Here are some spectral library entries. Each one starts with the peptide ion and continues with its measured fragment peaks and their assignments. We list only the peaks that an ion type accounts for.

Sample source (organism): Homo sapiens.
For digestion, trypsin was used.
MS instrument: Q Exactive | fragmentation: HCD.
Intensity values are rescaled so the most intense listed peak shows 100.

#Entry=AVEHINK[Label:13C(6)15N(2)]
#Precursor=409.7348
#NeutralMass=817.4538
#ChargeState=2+
110.072 Th, 15 = immonium H
137.117 Th, 25 = y1-H2O
143.118 Th, 100 = a2
155.127 Th, 14 = y1
171.113 Th, 23 = b2
223.156 Th, 4 = internal HI-CO
249.099 Th, 15 = internal EH-H2O
251.152 Th, 10 = internal HI
252.143 Th, 4 = y2-NH3
260.161 Th, 7 = y4²⁺
267.109 Th, 27 = internal EH
269.170 Th, 19 = y2
315.676 Th, 10 = y5-H2O²⁺
324.681 Th, 8 = y5²⁺
362.184 Th, 5 = internal EHI-H2O
366.177 Th, 6 = internal VEH
374.217 Th, 7 = y6²⁺
380.195 Th, 21 = internal EHI
382.256 Th, 16 = y3
437.215 Th, 8 = b4
494.237 Th, 6 = internal EHIN
519.316 Th, 19 = y4
630.345 Th, 6 = y5-H2O
648.357 Th, 32 = y5
//
Est. probability: 0.99

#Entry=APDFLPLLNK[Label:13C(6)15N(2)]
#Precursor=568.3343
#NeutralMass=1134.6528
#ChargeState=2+
120.081 Th, 22 = immonium F
137.117 Th, 28 = y1-H2O
141.102 Th, 40 = a2
155.127 Th, 20 = y1
169.098 Th, 19 = b2
252.143 Th, 8 = y2-NH3
269.170 Th, 27 = y2
284.125 Th, 22 = b3
324.228 Th, 11 = internal LPL
360.156 Th, 42 = internal PDF
382.254 Th, 18 = y3
403.199 Th, 10 = a4
431.191 Th, 12 = b4
438.271 Th, 11 = internal PLLN
473.239 Th, 14 = internal PDFL
495.339 Th, 20 = y4
516.284 Th, 13 = a5
532.817 Th, 31 = y9²⁺
544.277 Th, 5 = b5
575.366 Th, 8 = y5-NH3
592.391 Th, 100 = y5
705.474 Th, 21 = y6
852.546 Th, 24 = y7
967.572 Th, 35 = y8
//
Est. probability: 0.99

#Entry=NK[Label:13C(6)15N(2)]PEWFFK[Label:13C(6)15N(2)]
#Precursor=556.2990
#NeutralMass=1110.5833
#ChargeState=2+
120.081 Th, 23 = immonium F
137.117 Th, 100 = y1-H2O
155.127 Th, 14 = y1
159.092 Th, 7 = immonium W
233.150 Th, 6 = b2-H2O
234.133 Th, 34 = b2-NH3
251.159 Th, 7 = b2
302.197 Th, 11 = y2
413.182 Th, 24 = internal PEW
431.225 Th, 4 = y6²⁺
449.265 Th, 10 = y3
499.273 Th, 4 = y7²⁺
547.783 Th, 3 = precursor-NH3²⁺
560.250 Th, 12 = internal PEWF
635.345 Th, 18 = y4
707.320 Th, 4 = internal PEWFF
764.383 Th, 6 = y5
810.400 Th, 3 = b6
861.440 Th, 82 = y6
//
Est. probability: 0.99

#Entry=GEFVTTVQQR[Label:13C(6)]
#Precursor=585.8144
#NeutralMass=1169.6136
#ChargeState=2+
120.081 Th, 88 = immonium F
159.077 Th, 17 = a2
187.072 Th, 26 = b2
334.142 Th, 42 = b3
437.257 Th, 12 = y3
536.323 Th, 16 = y4
637.367 Th, 30 = y5
738.421 Th, 100 = y6
837.478 Th, 24 = y7
984.550 Th, 13 = y8
//
Est. probability: 0.99